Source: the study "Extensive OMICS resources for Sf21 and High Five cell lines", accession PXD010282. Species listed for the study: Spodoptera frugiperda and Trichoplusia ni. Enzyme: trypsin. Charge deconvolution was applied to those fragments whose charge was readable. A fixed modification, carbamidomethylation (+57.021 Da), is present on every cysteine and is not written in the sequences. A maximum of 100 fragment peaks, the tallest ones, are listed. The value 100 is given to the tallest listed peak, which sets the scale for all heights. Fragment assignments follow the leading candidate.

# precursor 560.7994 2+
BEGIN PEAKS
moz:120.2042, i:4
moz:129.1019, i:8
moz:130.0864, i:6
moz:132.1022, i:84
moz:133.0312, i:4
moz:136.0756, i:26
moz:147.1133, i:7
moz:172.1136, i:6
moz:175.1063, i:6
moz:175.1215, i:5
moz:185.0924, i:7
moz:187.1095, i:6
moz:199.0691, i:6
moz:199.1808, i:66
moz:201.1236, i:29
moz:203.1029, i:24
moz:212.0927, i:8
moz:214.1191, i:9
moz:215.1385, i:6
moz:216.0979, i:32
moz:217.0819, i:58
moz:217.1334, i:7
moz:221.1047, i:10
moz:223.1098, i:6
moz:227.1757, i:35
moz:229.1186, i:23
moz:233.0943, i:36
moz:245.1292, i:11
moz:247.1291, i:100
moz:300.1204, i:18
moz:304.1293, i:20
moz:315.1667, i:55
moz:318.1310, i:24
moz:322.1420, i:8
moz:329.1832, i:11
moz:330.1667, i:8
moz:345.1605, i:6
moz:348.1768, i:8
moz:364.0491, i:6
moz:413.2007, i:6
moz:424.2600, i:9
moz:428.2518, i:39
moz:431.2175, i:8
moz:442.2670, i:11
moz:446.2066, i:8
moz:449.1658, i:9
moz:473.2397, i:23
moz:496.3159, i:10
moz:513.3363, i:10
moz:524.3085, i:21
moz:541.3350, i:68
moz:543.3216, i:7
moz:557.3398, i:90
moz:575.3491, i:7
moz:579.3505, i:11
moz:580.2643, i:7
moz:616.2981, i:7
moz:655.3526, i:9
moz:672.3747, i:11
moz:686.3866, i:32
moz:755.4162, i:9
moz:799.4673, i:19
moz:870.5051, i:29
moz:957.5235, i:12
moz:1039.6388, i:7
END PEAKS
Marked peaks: 132.10 is y1; 247.13 is y2; 348.18 is y3; 580.26 is y5; 227.18 is b2; 442.27 is b4; 541.34 is b5; 672.37 is b6; 229.12 is y2-18; 330.17 is y3-18; 431.22 is y4-18; 424.26 is b4-18; 524.31 is b5-17; 655.35 is b6-17; 755.42 is b7-18; 199.18 is a2; 513.34 is a5; 300.12 is internal-TTD-18; 315.17 is internal-TNV; 318.13 is internal-TTD; 329.18 is internal-LTN; 345.16 is internal-NVM; 428.25 is internal-LTNV; 446.21 is internal-TNVM
Potential peptides:
- LLTNVMTTDL [0.99]
Modifications: none
Theoretical neutral mass: 1119.5846 Da
Intensity explained: 51%
Bond coverage: 7 of 9
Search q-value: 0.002
Observed mass: 1119.584 Da
Order taken from the database: T3-N4